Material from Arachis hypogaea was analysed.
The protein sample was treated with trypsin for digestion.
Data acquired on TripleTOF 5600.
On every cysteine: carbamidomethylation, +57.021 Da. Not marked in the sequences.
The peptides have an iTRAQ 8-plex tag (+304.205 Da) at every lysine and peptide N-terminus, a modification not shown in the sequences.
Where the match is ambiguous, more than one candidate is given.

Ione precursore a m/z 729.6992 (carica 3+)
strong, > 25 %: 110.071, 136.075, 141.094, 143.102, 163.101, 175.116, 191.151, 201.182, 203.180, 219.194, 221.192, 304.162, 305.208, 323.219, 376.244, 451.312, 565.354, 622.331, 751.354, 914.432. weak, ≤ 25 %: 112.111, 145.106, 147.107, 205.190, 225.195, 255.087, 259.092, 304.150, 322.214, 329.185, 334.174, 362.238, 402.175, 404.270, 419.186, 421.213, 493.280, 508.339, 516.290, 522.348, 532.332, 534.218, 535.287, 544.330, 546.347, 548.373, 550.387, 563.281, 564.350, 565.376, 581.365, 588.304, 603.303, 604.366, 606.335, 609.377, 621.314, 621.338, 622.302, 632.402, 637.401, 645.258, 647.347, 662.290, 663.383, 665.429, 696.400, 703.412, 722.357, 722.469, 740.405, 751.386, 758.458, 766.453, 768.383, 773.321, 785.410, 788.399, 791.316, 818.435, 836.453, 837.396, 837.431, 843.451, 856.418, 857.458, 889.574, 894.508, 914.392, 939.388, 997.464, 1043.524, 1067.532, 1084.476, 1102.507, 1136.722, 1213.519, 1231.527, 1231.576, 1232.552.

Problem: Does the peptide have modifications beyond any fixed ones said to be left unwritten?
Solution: No.

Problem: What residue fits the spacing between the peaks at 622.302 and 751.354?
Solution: The residue matching the gap of 129.052 is glutamate (E), residue mass 129.043.

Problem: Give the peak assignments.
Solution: 136.08 -> Y immonium, 451.31 -> y1, 751.35 -> b4, 305.21 -> tag ion, 565.35 -> y3, 376.24 -> b1, 914.43 -> b5, 1231.53 -> b8, 508.34 -> y2, 696.40 -> y4, 622.30 -> b3, 997.46 -> b6-H2O, 1102.51 -> b7, 843.45 -> y5, 1084.48 -> b7-H2O, 1213.52 -> b8-H2O

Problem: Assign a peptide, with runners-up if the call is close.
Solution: AMDEYTSEIFMGGK
Est. probability: 99%

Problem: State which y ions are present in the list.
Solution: y1, y2, y3, y4 and y5.

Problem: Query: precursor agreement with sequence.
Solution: Using the theoretical m/z of 729.7022, one obtains an error of -4.2 ppm.